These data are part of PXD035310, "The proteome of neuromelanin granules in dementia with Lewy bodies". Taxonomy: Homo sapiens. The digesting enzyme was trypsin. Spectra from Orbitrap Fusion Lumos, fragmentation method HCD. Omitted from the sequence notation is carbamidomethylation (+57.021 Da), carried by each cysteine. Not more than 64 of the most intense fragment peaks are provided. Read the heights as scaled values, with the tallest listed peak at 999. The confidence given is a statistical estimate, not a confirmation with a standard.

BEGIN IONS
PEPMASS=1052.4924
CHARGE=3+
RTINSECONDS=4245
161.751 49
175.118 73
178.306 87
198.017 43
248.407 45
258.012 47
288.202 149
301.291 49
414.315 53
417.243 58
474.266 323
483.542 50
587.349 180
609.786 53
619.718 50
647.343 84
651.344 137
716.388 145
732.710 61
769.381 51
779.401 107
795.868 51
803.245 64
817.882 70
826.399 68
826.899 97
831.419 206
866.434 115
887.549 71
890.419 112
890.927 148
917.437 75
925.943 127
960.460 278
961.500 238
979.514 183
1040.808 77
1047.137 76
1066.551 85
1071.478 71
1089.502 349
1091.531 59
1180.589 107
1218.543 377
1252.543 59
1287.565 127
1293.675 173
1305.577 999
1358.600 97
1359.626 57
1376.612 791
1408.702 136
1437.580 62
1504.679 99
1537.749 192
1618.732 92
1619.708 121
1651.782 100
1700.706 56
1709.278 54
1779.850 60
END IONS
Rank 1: IAESHLQSISNLN[Deamidated]ENQASEEEDELGELR 98%
PTMs: deamidation on N13
Molecular formula: C129H207N37O55
Explained intensity: 81%
Bond coverage: 22 of 27
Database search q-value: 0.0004
Residues whose order the peaks leave open: I1-L6
Labelled peaks: 1305.58 is y11; 1376.61 is y12; 1218.54 is y10; 1089.50 is y9; 474.27 is y4; 960.46 is y8; 961.50 is b9-H2O; 831.42 is y7; 1537.75 is b14; 979.51 is b9; 587.35 is y5; 1293.68 is b12; 288.20 is y2; 890.93 is b16^2+i; 716.39 is y6; 651.34 is b6; 1408.70 is b13; 925.94 is b17^2; 1287.57 is y11-H2O; 866.43 is b8; 890.42 is b16^2; 1180.59 is b11; 779.40 is b7; 1651.78 is b15; 1504.68 is y13; 826.90 is b15^2+i; 1358.60 is y12-H2O; 1066.55 is b10; 647.34 is b12^2; 917.44 is b17-NH3^2; 175.12 is y1; 817.88 is b15-NH3^2; 826.40 is b15^2; 1779.85 is b16; 417.24 is y3; 769.38 is b14^2